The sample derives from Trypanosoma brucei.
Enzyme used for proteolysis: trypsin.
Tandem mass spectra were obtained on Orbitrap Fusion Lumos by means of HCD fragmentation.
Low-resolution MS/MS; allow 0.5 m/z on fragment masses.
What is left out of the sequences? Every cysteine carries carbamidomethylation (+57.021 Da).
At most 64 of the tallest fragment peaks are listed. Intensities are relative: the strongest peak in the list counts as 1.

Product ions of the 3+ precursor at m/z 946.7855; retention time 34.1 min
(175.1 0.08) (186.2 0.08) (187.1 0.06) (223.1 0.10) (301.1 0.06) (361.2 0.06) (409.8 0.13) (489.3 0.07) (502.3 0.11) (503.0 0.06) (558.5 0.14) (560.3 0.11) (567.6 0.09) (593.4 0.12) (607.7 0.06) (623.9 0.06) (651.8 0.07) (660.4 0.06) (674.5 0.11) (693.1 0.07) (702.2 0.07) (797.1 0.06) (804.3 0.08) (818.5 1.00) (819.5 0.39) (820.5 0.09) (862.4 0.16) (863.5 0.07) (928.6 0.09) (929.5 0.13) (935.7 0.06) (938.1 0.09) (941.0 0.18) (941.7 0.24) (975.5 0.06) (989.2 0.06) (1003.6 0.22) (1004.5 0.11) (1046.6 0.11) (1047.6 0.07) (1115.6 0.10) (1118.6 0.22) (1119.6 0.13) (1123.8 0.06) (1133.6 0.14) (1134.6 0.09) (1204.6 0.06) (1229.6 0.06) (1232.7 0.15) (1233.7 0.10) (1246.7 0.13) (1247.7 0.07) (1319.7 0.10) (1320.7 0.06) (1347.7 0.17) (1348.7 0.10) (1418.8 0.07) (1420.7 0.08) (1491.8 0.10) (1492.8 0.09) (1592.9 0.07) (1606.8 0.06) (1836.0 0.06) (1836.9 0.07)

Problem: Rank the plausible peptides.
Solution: SYGERPGDIASVSTATQDGKPTMQGER [0.99]

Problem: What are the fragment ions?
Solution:
818.5 y7
819.5 y7 iso1
1118.6 y10
1003.6 y9
941.0 p-H2O+++
1347.7 y12
862.4 b8
1232.7 b12
1133.6 b11
558.5 b11-H2O++
1246.7 y11
929.5 y8-NH3
1119.6 y10 iso1
409.8 y7++
593.4 b5
1046.6 b10 or y20++
502.3 y9++
674.5 y12++ or b20+++
1004.5 y9 iso1
1491.8 b15
1319.7 b13
1115.6 b11-H2O
1348.7 y12 iso1
1233.7 b12 iso1
1134.6 b11 iso1
938.1 b19-H2O++
567.6 b11++
928.6 y8-H2O
1492.8 b15 iso1
175.1 y1
804.3 y15++
1420.7 b14
863.5 b8 iso1
1247.7 y11 iso1
489.3 y4
1836.9 b18 iso1
1418.8 y13
1592.9 b16
702.2 b14-H2O++
1836.0 b18
1123.8 y22++
660.4 b13++
989.2 y19++
1320.7 b13 iso1
1229.6 y11-NH3
1606.8 y15
623.9 y11++
797.1 b16++
1204.6 a12
975.5 b9

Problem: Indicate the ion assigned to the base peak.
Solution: Ion y7 is the peak at m/z 818.5: the last 7 residues (PTMQGER), charge 1+.

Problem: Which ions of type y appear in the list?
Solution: y1, y4, y7, y9, y10, y11, y12, y13, y15, y19 and y22.

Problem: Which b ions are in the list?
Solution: b5, b8, b9, b11, b12, b13, b14, b15, b16 and b18.

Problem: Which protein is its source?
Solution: Uncharacterized protein (Tb09.244.2670, Q38CY1), residues 365 to 391.